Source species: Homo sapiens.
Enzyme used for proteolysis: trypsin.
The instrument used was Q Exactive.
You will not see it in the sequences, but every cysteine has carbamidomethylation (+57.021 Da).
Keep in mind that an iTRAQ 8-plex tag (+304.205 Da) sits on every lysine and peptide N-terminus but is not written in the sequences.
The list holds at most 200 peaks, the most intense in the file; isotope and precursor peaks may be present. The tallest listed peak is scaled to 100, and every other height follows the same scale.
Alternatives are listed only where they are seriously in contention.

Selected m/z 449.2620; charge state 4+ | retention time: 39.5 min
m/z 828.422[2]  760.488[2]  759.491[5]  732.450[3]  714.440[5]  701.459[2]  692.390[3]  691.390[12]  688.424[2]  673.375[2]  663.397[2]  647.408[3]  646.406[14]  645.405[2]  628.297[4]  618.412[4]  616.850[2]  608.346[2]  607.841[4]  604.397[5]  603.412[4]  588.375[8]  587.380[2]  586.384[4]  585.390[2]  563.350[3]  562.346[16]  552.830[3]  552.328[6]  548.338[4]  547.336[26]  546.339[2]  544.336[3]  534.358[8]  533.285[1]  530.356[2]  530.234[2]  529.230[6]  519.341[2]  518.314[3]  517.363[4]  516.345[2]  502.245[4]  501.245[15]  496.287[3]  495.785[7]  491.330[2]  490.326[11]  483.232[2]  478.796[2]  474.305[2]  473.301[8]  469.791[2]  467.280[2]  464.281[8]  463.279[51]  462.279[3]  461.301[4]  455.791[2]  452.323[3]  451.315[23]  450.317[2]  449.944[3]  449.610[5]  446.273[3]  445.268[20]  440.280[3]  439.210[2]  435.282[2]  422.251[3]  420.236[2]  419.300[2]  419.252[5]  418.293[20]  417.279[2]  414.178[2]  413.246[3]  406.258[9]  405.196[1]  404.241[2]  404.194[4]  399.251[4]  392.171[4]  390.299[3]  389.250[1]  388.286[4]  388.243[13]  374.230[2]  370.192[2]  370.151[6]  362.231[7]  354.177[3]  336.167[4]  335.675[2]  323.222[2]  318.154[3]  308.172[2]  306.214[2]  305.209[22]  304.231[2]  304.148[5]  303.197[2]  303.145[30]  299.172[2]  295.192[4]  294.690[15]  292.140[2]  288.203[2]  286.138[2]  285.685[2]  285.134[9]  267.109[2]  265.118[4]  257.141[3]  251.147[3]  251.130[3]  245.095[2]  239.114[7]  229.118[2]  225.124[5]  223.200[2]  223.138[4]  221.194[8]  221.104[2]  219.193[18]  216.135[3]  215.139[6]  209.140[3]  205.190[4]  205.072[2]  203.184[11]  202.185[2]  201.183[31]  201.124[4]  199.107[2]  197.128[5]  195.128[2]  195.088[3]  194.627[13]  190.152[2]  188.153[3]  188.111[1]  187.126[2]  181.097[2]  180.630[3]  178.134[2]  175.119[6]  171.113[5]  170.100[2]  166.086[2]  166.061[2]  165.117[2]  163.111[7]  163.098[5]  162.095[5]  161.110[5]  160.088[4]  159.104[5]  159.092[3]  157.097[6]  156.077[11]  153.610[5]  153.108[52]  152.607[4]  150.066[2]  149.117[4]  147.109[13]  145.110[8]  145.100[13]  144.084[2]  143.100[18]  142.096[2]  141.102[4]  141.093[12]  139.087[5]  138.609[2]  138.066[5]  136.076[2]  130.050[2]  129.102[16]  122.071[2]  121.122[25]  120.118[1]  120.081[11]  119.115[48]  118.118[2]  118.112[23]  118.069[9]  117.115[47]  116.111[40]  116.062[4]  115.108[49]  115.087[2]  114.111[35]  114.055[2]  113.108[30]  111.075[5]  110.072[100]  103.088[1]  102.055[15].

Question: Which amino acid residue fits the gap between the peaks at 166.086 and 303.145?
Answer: A difference of 137.059 is observed; it matches histidine (H), residue mass 137.059.

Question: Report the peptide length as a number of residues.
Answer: It has 11 residues.

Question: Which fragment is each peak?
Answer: 110.07 imm(H); 463.28 b(2); 115.11 reporter ion; 119.12 reporter ion; 117.12 reporter ion; 116.11 reporter ion; 114.11 reporter ion; 113.11 reporter ion; 303.15 y(2); 121.12 reporter ion; 118.11 reporter ion; 305.21 whole tag; 445.27 b(2)-18; 562.35 b(3); 102.06 imm(E); 501.25 y(4); 691.39 b(4); 285.13 y(2)-18; 406.26 b(1); 464.28 b(2) iso1; 534.36 a(3); 495.79 y(6)(2+); 552.33 y(7)(2+); 304.15 y(2) iso1; 111.08 imm(H) iso1; 603.41 int. LGK; 336.17 int. PTH; 607.84 y(8)-18(2+); 404.19 y(3); 502.25 y(4) iso1; 692.39 b(4) iso1; 446.27 b(2)-18 iso1; 563.35 b(3) iso1; 496.29 y(6)(2+) iso1; 732.45 int. ELGK; 318.15 int. PTH-18; 552.83 y(7)(2+) iso1; 251.13 y(4)(2+); 544.34 b(3)-18; 286.14 int. GVE; 483.23 y(4)-18; 673.38 b(4)-18; 435.28 a(2); 608.35 y(8)-18(2+) iso1; 587.38 int. GKP; 663.40 a(4); 616.85 y(8)(2+); 467.28 y(5)(2+); 166.09 y(1); 688.42 int. GKPT; 118.12 reporter ion; 306.21 whole tag iso1; 120.12 reporter ion; 405.20 y(3) iso1

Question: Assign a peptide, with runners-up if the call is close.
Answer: TGVELGKPTHF 0.99

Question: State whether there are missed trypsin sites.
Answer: Zero.